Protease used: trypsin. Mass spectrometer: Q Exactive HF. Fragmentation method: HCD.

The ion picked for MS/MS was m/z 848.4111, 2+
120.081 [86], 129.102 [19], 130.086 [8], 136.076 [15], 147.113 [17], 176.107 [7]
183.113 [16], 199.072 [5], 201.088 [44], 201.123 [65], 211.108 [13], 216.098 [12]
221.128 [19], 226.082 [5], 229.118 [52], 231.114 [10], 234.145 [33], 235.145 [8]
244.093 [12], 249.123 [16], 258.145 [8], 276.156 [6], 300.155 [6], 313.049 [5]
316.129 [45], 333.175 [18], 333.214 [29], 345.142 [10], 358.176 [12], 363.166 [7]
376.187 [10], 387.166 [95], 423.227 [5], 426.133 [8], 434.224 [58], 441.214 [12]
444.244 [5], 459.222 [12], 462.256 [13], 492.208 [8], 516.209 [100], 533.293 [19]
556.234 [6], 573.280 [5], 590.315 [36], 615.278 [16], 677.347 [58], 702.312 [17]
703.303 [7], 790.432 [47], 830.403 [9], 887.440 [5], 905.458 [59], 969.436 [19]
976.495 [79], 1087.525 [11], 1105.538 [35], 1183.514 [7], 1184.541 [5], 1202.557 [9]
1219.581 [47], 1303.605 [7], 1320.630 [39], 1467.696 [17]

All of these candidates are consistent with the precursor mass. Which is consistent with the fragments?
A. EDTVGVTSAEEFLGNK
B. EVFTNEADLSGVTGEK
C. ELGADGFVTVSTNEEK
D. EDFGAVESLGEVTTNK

Candidate B. Matched ions (b and y): 1 for A, 16 for B, 3 for C and 1 for D.

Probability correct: 0.99
Peak assignments: imm. F at 120.081, y10 at 976.495, a2 at 201.123, y9 at 905.458, y4 at 434.224, y7 at 677.347, b2 at 229.118, y12 at 1219.581, y8 at 790.432, internal-EA at 201.088, y13 at 1320.630, y6 at 590.315, y11 at 1105.538, y1-H2O at 129.102, y5 at 533.293, internal-FT-CO at 221.128, y3 at 333.175, y14 at 1467.696, b6-H2O at 702.312, y1 at 147.113, internal-FT at 249.123, b2-H2O at 211.108, internal-NE at 244.093, b3-H2O at 358.176, internal-TN at 216.098, b4-H2O at 459.222, y11-H2O at 1087.525, internal-TNE at 345.142, b3 at 376.187, internal-FT-H2O at 231.114, y12-NH3 at 1202.557, y2-H2O at 258.145, internal-FTNE at 492.208, y1-NH3 at 130.086, y13-NH3 at 1303.605, internal-FTN at 363.166, y2 at 276.156, internal-ADL at 300.155, y9-H2O at 887.440, internal-NE-H2O at 226.082